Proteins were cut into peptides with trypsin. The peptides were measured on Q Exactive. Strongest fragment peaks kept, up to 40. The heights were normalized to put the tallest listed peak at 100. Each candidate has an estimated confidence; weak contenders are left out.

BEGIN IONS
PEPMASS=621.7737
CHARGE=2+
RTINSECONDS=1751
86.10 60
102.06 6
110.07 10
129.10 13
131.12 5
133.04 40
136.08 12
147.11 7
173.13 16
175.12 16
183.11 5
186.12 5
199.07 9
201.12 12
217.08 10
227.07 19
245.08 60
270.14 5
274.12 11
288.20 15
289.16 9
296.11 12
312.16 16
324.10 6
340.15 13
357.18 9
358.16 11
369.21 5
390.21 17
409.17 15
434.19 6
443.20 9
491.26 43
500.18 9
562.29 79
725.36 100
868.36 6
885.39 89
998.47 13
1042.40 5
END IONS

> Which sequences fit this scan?
EDIC[Carbamidomethyl]YATTNR
Confidence in the match: very strong, 99%

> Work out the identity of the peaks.
86.10 Imm-L/I | 102.06 a1 | 133.04 Imm-C(cam) | 136.08 Imm-Y | 175.12 y1 | 217.08 a2 | 227.07 b2-H2O | 245.08 b2 | 274.12 int. IC[Carbamidomethyl] | 289.16 y2 | 296.11 int. C[Carbamidomethyl]Y-CO | 324.10 int. C[Carbamidomethyl]Y | 340.15 b3-H2O | 358.16 b3 | 390.21 y3 | 434.19 y7-H2O^2 | 443.20 y7^2 | 491.26 y4 | 500.18 b4-H2O | 562.29 y5 | 725.36 y6 | 868.36 y7-NH3 | 885.39 y7 | 998.47 y8

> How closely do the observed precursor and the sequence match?
Expected m/z 621.7746; deviation -1.5 ppm.

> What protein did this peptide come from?
4-hydroxy-3-methylbut-2-enyl diphosphate reductase (ispH1, A0A9W6GTB9, Methylocystis echinoides), residues 204 to 213; it is shared, with other genes numbering 1.

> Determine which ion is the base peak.
The ion y6 gives the peak at m/z 725.36; it corresponds to the last 6 residues (YATTNR), charge 1+.

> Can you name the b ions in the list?
b2 and b3.